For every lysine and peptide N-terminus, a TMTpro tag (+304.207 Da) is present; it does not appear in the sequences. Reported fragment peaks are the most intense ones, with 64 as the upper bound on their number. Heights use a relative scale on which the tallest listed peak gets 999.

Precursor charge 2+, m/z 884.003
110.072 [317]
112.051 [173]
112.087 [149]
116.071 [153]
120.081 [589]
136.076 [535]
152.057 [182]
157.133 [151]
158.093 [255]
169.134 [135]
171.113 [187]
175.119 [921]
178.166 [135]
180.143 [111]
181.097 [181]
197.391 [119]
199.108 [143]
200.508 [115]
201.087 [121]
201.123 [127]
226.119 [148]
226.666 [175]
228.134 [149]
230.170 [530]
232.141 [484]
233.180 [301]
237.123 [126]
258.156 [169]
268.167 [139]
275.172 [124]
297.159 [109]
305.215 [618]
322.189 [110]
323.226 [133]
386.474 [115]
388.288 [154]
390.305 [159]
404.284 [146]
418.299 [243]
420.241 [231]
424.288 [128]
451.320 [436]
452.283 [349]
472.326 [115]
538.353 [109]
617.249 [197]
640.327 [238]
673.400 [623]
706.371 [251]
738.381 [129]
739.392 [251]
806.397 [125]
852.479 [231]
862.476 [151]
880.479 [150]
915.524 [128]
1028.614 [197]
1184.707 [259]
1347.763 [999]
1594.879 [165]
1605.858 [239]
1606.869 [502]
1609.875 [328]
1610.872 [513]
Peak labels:
- y1, 175.119
- y4, 472.326
- y7, 673.400
- y9, 915.524
- y10, 1028.614
- y12, 1184.707
- y13, 1347.763
- b1, 420.241
- b3, 640.327
- b4, 739.392
- b5, 852.479
- y1-NH3, 158.093
- Imm-R-NH3, 112.087
- Imm-Y, 136.076
- cleaved tag, 305.215
Top hit: DYGVLLEGSGLALR (almost certain)
Elemental formula: C73[13C]7H132N18[15N]2O24
Monoisotopic mass: 1765.9899 Da
Explained intensity: 36%
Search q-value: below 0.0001
Order not fixed by the main ion series: L6-E7, G8-G10, L11-L13

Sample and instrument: The specimen is from Homo sapiens. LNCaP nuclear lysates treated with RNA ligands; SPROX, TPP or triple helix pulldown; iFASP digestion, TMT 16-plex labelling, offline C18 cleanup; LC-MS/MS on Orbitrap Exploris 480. Experimental condition: strain: LNCaP; material: nuclear lysate. The peptides result from digestion with trypsin. The instrument was Orbitrap Exploris 480, and the fragmentation method was HCD.